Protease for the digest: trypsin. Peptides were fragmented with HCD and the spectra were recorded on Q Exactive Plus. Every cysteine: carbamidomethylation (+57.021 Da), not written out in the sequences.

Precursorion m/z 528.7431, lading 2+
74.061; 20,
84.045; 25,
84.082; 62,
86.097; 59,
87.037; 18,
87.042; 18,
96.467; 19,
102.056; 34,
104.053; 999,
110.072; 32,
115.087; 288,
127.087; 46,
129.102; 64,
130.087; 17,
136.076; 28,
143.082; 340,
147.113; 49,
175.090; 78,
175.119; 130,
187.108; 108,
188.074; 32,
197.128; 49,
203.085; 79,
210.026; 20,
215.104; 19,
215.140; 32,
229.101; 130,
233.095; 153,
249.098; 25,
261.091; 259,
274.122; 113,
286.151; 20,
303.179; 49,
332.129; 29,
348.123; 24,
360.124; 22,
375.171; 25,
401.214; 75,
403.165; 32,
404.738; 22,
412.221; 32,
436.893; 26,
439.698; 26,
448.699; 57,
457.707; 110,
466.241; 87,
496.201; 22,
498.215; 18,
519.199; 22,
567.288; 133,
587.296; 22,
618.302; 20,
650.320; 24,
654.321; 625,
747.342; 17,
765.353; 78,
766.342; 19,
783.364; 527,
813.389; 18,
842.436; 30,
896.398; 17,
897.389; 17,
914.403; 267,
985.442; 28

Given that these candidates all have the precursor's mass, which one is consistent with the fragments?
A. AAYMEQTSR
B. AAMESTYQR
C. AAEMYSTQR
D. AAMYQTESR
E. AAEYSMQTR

Selected: B, AAMESTYQR. Tally of matched b and y ions: 5 for A, 12 for B, 8 for C, 7 for D and 5 for E.

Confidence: 0.99
What each peak is: y1 at 175.12, y2 at 303.18, y3 at 466.24, y4 at 567.29, y5 at 654.32, y6 at 783.36, y7 at 914.40, y7++ at 457.71, y8 at 985.44, b2 at 143.08, b3 at 274.12, b4 at 403.17, y2-NH3 at 286.15, y6-H2O at 765.35, y6-NH3 at 766.34, y7-H2O at 896.40, y7-H2O++ at 448.70, a2 at 115.09, a4 at 375.17, int. AM-CO at 175.09, int. AM at 203.09, int. ME-CO at 233.10, int. ME at 261.09, int. AME at 332.13, int. MES at 348.12, imm(T) at 74.06, imm(E-H2O) at 84.05, imm(E) at 102.06, imm(M) at 104.05, imm(Y) at 136.08